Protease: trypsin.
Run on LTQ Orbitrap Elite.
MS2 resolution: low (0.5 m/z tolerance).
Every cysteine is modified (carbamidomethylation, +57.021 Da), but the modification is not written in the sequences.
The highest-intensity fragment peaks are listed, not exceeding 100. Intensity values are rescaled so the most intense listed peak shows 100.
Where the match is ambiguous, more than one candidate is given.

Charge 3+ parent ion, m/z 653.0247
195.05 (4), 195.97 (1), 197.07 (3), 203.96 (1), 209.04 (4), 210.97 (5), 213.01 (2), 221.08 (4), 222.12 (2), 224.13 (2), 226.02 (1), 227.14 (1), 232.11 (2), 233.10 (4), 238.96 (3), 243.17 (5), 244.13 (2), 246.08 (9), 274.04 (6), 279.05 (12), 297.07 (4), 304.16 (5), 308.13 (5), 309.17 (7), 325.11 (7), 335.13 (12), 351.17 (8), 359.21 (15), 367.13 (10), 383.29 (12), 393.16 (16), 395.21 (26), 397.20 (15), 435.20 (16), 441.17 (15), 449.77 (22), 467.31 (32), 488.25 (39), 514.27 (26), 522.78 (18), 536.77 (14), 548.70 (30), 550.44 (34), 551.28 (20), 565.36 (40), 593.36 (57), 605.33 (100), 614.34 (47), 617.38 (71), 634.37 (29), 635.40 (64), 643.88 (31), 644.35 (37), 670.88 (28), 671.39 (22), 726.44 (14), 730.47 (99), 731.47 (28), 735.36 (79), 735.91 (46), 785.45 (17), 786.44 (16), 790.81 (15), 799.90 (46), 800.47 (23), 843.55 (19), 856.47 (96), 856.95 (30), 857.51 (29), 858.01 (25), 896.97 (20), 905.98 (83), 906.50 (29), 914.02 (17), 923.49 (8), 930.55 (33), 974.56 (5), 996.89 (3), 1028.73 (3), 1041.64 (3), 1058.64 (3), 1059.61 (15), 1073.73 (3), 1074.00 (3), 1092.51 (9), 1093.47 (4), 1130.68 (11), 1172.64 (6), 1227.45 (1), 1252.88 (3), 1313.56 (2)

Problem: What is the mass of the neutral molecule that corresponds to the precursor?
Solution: The calculation (m/z − 1.00728) × 3 returns 1956.052 Da.

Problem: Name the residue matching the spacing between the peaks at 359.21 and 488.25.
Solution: A residue mass of 129.04, that of glutamate (E), matches the observed gap of 129.04.

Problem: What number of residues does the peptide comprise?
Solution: It has 18 residues.

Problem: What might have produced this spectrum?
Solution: RASAAQAELESLIEEIVK - 99%

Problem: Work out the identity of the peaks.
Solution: 246.08 y2, 297.07 b3-H2O, 309.17 y5²⁺, 359.21 y3, 393.16 b8²⁺, 449.77 b9²⁺, 488.25 y4, 514.27 b10²⁺, 605.33 b12-H2O²⁺, 614.34 b12²⁺, 617.38 y5, 670.88 b13²⁺, 726.44 b14-H2O²⁺, 730.47 y6, 731.47 y6+i, 735.36 b14²⁺, 785.45 b8, 799.90 b15²⁺, 843.55 y7, 856.47 b16²⁺, 896.97 b17-H2O²⁺, 905.98 b17²⁺, 930.55 y8, 1041.64 y9-H2O, 1059.61 y9, 1172.64 y10

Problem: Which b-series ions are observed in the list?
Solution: b8, b9, b10, b12, b13, b14, b15, b16 and b17.

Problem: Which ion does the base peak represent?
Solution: What appears at m/z 605.33 is b12-H2O²⁺, namely the first 12 residues (RASAAQAELESL), charge 2+ after loss of water.